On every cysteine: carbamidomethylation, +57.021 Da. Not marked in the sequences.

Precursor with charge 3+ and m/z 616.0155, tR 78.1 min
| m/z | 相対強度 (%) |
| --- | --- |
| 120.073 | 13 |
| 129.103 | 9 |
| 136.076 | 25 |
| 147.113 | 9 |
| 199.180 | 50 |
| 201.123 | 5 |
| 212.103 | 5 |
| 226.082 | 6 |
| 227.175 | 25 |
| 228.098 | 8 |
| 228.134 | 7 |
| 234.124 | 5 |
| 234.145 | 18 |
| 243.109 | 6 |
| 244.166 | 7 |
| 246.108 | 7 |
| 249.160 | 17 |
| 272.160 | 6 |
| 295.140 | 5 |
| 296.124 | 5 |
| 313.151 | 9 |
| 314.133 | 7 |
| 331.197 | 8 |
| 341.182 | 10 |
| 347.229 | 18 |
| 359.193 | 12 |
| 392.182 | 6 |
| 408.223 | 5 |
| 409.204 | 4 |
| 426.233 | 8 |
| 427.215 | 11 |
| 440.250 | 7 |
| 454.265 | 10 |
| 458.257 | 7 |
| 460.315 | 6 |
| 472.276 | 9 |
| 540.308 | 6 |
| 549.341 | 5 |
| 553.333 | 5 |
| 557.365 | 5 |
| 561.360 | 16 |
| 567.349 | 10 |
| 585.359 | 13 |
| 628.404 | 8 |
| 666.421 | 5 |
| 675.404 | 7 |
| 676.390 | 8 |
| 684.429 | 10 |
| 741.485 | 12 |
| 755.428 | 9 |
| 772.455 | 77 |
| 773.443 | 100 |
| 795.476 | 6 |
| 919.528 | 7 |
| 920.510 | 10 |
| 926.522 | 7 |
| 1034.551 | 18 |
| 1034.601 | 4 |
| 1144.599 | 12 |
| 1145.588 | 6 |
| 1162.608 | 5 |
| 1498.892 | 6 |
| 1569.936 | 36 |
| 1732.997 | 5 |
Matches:
* LLSTGLVQNFPN[Deamidated]TIISK, probability 65%
* LLSTGLVQN[Deamidated]FPNTIISK, probability 30%
Positional isomers that this scan does not fully resolve.
Taxon: Plasmodium falciparum
Neutral mass: 1845.025 Da
Labelled peaks (best match):
129.103 y1-18
147.113 y1
199.180 a2
201.123 LS internal
227.175 b2
228.098 STG-18 internal
228.134 VQ internal
234.145 y2
243.109 QN internal
246.108 STG internal
272.160 TGL internal
296.124 PN[Deamidated]T-18 internal
314.133 PN[Deamidated]T internal
347.229 y3
359.193 LSTG internal
427.215 PN[Deamidated]TI internal
454.265 b5-18
460.315 y4
472.276 b5
557.365 a6
561.360 y5
567.349 b6-18
585.359 b6
666.421 b7-18
676.390 y6
684.429 b7
755.428 y7-18
773.443 y7
920.510 y8
926.522 b9
1034.551 y9
1144.599 y10-18
1145.588 y10-17
1162.608 y10

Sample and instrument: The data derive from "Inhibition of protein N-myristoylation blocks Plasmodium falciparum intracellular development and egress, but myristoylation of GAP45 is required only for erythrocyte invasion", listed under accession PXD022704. Sample origin: Plasmodium falciparum 3D7. The sample: strain: 3D7; material: schizont-stage parasites (saponin-lysed infected erythrocytes); treatment: vehicle (DMSO); time: 11 hours labelling, 34 to 45 hours post-invasion; medium: RPMI 1640 with Albumax II; extract: YnMyr-labelled proteins, neutravidin enriched. Protein cleavage by trypsin. Instrument for these spectra: Q Exactive.